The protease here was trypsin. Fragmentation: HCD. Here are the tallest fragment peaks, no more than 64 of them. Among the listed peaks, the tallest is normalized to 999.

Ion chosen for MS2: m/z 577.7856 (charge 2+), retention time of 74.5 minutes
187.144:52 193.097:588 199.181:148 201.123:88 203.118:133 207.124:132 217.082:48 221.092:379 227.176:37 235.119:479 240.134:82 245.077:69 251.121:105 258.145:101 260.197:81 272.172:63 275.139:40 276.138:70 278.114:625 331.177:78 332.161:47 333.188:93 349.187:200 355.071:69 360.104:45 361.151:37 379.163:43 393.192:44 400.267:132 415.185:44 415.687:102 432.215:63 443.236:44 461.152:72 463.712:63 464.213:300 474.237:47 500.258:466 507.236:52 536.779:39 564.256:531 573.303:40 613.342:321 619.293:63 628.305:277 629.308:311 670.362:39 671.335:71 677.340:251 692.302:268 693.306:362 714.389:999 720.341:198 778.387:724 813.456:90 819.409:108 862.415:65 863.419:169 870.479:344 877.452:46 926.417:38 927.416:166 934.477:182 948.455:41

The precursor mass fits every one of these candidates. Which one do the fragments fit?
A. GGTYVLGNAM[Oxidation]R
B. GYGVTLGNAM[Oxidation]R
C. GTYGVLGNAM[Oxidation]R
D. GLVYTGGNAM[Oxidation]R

Answer: B, GYGVTLGNAM[Oxidation]R. b and y ions matched in the spectrum: 5 for A, 9 for B, 5 for C and 3 for D.

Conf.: 99%
Explained peaks: 393.192 y3, 507.236 y4, 564.256 y5, 677.340 y6, 778.387 y7, 877.452 y8, 934.477 y9, 221.092 b2, 278.114 b3, 443.236 y4-CH4SO, 500.258 y5-CH4SO, 613.342 y6-CH4SO, 714.389 y7-CH4SO, 813.456 y8-CH4SO, 870.479 y9-CH4SO, 573.303 b6-H2O, 193.097 a2, 240.134 internal GVT-H2O, 258.145 internal GVT